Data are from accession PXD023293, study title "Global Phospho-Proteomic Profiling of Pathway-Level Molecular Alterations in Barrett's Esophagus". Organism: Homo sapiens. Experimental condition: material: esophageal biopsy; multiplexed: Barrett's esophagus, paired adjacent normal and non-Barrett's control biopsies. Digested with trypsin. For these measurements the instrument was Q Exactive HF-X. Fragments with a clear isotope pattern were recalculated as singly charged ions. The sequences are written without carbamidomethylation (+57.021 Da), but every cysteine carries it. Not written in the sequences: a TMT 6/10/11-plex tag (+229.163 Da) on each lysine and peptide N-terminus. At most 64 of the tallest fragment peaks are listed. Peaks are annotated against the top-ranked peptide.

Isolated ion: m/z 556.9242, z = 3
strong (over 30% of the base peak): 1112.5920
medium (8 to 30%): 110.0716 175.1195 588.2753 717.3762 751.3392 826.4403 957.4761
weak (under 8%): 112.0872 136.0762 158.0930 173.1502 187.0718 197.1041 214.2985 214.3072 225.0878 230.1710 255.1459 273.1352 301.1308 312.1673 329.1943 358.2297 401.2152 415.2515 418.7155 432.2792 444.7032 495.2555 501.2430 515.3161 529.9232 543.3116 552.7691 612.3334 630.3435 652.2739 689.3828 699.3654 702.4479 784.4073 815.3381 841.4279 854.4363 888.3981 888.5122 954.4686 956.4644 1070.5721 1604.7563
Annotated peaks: y1 +R (175.12) | y5 (652.27) | y6 +Y (815.34) | b1 +Q (358.23) | b2 +G (415.25) | b3 +Q (543.31) | b4 +S (630.34) | b5 +S (717.38) | b6 +H (854.44) | b8(2+) +YS (552.77) | y1-17 (158.09) | y4-64 (501.24) | y5-64 (588.28) | y6-64 (751.34) | y7-64 (888.40) | b4-18 (612.33) | b5-18 (699.37) | b6-18(2+) (418.72) | a3 (515.32) | a5 (689.38) | a6 (826.44) | imm H (110.07) | imm R-17 (112.09) | imm Y (136.08) | whole tag (230.17)
Peptide call: QGQSSHYSQM(+15.99)DR
ID confidence: near certain, 99%
Elemental formula: C64[13C]4H106N21[15N]O25S
Calculated mass: 1667.7525 Da
Mass error: -1.0 ppm
From protein: Repetin (RPTN, Q6XPR3)
Organism: Homo sapiens